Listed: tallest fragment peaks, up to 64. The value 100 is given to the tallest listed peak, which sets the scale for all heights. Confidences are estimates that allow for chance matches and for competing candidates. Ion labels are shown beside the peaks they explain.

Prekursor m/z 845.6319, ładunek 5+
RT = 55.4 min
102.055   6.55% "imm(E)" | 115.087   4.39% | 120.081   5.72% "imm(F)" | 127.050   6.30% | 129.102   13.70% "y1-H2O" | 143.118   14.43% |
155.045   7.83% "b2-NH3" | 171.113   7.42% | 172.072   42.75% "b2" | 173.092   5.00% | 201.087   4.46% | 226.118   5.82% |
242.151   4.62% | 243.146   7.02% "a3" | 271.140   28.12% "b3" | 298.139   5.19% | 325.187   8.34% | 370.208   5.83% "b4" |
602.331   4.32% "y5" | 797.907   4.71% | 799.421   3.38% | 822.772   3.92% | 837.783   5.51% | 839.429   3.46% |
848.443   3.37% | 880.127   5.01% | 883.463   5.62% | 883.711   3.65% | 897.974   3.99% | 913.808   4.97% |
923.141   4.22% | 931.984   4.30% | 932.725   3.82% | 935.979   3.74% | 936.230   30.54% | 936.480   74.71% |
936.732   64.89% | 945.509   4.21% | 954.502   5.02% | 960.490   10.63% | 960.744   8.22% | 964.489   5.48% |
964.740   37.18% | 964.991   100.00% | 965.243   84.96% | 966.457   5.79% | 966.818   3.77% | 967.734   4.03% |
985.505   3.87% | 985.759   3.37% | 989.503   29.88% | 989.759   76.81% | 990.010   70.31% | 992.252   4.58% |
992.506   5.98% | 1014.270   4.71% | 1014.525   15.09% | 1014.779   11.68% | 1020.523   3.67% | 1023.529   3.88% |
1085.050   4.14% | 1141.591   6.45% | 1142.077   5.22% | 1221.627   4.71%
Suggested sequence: GNVVNPDDIVREYGADSLRLYEMFMGPLKDVKPWATK - toss-up

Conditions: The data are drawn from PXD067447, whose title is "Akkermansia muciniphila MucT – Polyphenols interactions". Origin (species): Akkermansia muciniphila ATCC BAA-835. Recorded for this sample: strain: MucT (ATCC BAA-835); material: cells; medium: basal medium; treatment: vehicle control; time: 12 h. Proteins were digested with trypsin. Fragmentation: HCD; instrument: Orbitrap Exploris 480.